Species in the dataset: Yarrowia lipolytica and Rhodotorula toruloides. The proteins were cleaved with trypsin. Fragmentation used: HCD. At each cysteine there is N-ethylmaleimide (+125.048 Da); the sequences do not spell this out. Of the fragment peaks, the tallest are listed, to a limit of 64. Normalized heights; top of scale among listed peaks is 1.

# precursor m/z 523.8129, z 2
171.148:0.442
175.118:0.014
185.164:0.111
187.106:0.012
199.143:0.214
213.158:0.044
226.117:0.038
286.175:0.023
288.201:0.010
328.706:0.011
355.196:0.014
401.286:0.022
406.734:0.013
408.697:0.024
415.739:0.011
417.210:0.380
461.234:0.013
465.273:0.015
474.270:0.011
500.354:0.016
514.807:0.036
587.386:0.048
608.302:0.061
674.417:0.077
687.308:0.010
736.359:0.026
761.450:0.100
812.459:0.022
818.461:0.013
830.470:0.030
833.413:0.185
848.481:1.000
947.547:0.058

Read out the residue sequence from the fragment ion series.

The 2+ precursor ion, m/z 523.8129, has neutral mass 1045.611 Da.

The y series goes from the C-terminus, and its starting value is water plus a proton (19.018):
y1 175.118: +156.100 = R
y2 288.201: +113.083 = L/I
y3 401.286: +113.085 = L/I
y4 500.354: +99.068 = V
y5 587.386: +87.032 = S
y6 674.417: +87.031 = S
y7 761.450: +87.033 = S
y8 848.481: +87.031 = S
y9 947.547: +99.066 = V
What remains between the final y ion and the whole peptide (MH+)? 99.07 = V

From a start of one proton (1.007), the b ions read from the N-terminal end:
b2 199.143: +198.136 = a mass that would fit V + V
b3 286.175: +87.032 = S

The match is the peptide VVSSSSVILR. Its calculated mass is 1045.613 Da. The steps do not tell L from I, so the letters chosen there are not shown by the ladders.

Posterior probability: 99%
Fragment matches: 175.118 is y1 | 288.201 is y2 | 401.286 is y3 | 500.354 is y4 | 587.386 is y5 | 674.417 is y6 | 761.450 is y7 | 848.481 is y8 | 947.547 is y9 | 199.143 is b2 | 286.175 is b3 | 328.706 is y6-H2O++ | 830.470 is y8-H2O | 415.739 is y8-H2O++ | 465.273 is y9-H2O++ | 355.196 is b4-H2O | 171.148 is a2 | 514.807 is p-H2O++ | 187.106 is internal VS
Probably mixed in: VLPQFANEK, charge 2, m/z 523.29; its peaks: 213.158 is b2 | 461.234 is y4 | 608.302 is y5 | 736.359 is y6 | 833.413 is y7